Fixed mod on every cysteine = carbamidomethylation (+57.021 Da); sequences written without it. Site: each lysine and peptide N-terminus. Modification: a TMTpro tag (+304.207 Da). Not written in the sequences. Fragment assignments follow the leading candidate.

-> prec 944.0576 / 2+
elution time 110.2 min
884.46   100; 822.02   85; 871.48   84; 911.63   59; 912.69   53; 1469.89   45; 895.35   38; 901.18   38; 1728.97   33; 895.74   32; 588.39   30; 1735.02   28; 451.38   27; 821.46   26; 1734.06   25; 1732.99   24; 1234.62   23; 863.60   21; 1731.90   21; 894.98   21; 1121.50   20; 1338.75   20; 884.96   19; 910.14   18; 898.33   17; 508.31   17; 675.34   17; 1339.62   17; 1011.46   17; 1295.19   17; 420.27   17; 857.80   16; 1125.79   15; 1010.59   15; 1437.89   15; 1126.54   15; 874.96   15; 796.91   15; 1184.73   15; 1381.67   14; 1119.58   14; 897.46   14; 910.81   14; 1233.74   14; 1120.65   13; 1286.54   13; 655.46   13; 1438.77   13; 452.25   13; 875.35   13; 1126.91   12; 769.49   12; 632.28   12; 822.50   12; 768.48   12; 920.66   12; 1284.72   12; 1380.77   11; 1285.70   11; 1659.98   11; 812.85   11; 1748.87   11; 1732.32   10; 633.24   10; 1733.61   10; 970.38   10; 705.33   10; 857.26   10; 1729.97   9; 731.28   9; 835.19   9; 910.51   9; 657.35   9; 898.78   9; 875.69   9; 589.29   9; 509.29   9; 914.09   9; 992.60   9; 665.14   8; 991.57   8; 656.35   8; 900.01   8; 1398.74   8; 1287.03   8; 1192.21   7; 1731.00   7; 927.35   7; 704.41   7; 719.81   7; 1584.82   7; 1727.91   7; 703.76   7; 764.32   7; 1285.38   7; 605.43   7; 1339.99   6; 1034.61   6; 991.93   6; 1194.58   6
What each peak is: 451.38 = y1, 508.31 = y2, 655.46 = y3, 768.48 = y4, 897.46 = y5, 420.27 = b1, 705.33 = b4, 1119.58 = b8
Peptide: DALTTLAELFGK [fairly high, 90%]
Molecular formula: C74[13C]14H145N15[15N]4O25
Calculated monoisotopic mass: 1886.1010 Da
Cleavages seen: 7 of 11
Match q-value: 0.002
Measured neutral mass: 1886.101 Da
Residues the ladder does not order: A2-T4, T5-A7

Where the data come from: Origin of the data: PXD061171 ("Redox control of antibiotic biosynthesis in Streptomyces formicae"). The sample was prepared from Streptomyces formicae. Sample details: material: whole-cell biomass; medium: SFM agar; time: 5 days growth. The proteins had been digested by trypsin. Instrument and fragmentation method: Orbitrap Eclipse, CID. Low-resolution MS/MS; allow 0.5 m/z on fragment masses.